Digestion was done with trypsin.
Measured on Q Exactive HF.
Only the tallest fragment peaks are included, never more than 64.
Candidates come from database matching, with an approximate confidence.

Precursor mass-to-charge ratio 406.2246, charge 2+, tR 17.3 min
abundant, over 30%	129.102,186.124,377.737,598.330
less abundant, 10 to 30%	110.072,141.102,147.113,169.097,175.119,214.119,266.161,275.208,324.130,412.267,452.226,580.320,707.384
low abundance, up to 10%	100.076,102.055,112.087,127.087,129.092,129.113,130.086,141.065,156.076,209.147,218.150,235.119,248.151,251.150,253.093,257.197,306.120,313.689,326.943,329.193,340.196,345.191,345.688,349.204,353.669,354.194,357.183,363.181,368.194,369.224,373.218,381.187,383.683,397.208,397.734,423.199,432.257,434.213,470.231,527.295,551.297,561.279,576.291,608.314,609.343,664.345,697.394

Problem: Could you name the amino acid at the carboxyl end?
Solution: Lysine, written K.

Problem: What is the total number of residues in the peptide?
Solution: 7 residues long.

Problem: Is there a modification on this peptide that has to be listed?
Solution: No, none to report.

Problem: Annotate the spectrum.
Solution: 186.124 = a2, 598.330 = y5, 129.102 = y1-H2O, 412.267 = y3, 110.072 = immonium H, 266.161 = int(HK), 324.130 = int(ADH), 214.119 = b2, 452.226 = int(ADHK), 580.320 = y5-H2O, 147.113 = y1, 275.208 = y2, 130.086 = y1-NH3, 527.295 = y4, 253.093 = int(DH), 349.204 = y6++, 697.394 = y6, 381.187 = int(DHK), 423.199 = int(VADH), 340.196 = y6-H2O++, 257.197 = y2-H2O

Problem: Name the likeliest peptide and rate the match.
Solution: NVADHKK (confidence 99%)

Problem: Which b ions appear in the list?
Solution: b2.

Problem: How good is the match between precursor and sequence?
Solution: The calculated value is m/z 406.2247, and the resulting error is -0.2 ppm.